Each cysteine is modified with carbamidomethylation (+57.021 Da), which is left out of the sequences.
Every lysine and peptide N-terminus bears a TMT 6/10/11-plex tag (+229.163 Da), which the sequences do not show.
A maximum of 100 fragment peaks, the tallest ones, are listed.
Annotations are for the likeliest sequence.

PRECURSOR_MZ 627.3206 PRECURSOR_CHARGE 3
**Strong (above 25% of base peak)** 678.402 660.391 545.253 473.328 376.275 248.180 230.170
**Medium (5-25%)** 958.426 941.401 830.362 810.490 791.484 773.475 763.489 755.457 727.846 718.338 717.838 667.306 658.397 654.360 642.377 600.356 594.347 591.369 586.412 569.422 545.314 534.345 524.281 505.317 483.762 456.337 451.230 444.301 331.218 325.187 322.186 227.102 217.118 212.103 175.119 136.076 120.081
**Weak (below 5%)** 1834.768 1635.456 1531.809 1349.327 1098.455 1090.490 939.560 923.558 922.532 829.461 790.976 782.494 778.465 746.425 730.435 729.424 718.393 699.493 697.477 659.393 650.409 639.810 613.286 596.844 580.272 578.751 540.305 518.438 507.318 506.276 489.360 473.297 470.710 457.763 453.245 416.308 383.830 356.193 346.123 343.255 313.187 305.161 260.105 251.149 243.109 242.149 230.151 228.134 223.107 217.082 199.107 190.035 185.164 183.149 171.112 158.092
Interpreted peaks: 120.081 is immonium F; 136.076 is immonium Y; 158.092 is y1-NH3; 175.119 is y1; 230.170 is intact tag; 305.161 is y2-NH3; 322.186 is y2; 331.218 is b1; 346.123 is int SEE; 416.308 is a2; 444.301 is b2; 451.230 is y3; 470.710 is y7-H2O^2+; 580.272 is y4; 591.369 is b3; 650.409 is a4; 660.391 is b4-H2O; 667.306 is y5; 678.402 is b4; 763.489 is a5; 773.475 is b5-H2O; 791.484 is b5; 830.362 is y6; 922.532 is b6; 941.401 is y7-NH3; 958.426 is y7
Top hit: TLFSLMQYSEEFR
Confidence: confident, 99%
Elemental formula: C83[13C]4H131N18[15N]O25S; Error: +0.6 ppm; Protein's organism: Homo sapiens; Neutral mass: 1878.940 Da; Residues whose order the peaks leave open: none

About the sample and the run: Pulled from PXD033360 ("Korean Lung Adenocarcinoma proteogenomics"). This one is from Homo sapiens. Conditions of this sample: material: lung tissue; clinical group: never-smoker lung adenocarcinoma without EGFR or ALK alteration; extract: tryptic peptides, high-pH reversed-phase fraction, global proteome; fraction: 22. The protein sample was treated with trypsin for digestion. Precursors were fragmented using HCD; instrument: Q Exactive.